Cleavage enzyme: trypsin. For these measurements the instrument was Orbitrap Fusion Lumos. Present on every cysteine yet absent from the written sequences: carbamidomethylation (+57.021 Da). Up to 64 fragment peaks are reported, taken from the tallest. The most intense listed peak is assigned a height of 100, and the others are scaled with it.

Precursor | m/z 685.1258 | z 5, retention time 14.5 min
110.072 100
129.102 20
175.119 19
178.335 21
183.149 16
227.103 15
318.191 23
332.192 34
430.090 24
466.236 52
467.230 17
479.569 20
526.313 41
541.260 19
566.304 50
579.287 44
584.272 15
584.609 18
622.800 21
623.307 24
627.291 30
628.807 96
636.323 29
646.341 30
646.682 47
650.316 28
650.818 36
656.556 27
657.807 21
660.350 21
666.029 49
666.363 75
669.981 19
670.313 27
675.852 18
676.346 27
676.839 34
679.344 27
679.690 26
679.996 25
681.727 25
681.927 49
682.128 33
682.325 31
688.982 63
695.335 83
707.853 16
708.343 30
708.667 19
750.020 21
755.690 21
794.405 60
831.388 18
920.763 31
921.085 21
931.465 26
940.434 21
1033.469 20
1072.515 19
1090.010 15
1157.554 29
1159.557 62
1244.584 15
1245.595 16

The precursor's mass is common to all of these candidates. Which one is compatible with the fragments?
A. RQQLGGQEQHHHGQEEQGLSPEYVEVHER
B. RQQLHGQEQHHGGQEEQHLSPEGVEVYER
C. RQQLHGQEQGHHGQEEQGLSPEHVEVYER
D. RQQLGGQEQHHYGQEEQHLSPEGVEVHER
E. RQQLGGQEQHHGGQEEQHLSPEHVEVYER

It's C: RQQLHGQEQGHHGQEEQGLSPEHVEVYER.

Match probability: 99%
Ions assigned:
* 110.072 = immonium H
* 175.119 = y1
* 227.103 = PE internal
* 332.192 = b5++
* 466.236 = y7++
* 467.230 = y3
* 479.569 = b12+++
* 526.313 = b4
* 541.260 = b14+++
* 566.304 = y4
* 579.287 = y9++
* 584.272 = b15+++
* 584.609 = b15+++ iso1
* 622.800 = y10++
* 623.307 = y10++ iso1
* 627.291 = b16+++
* 646.341 = b5-NH3
* 650.316 = b11++
* 650.818 = b11++ iso1
* 669.981 = b17+++
* 670.313 = b17+++ iso1
* 679.344 = y11++
* 681.727 = precursor-NH3^5
* 681.927 = precursor-NH3^5 iso1
* 682.128 = precursor-NH3^5 iso2
* 682.325 = precursor-NH3^5 iso3
* 688.982 = b18+++
* 695.335 = y5
* 707.853 = y12++
* 708.343 = y18+++
* 755.690 = b20+++
* 794.405 = y6
* 931.465 = y7
* 940.434 = b16++
* 1157.554 = y9
* 1244.584 = y10
* 1245.595 = y10 iso1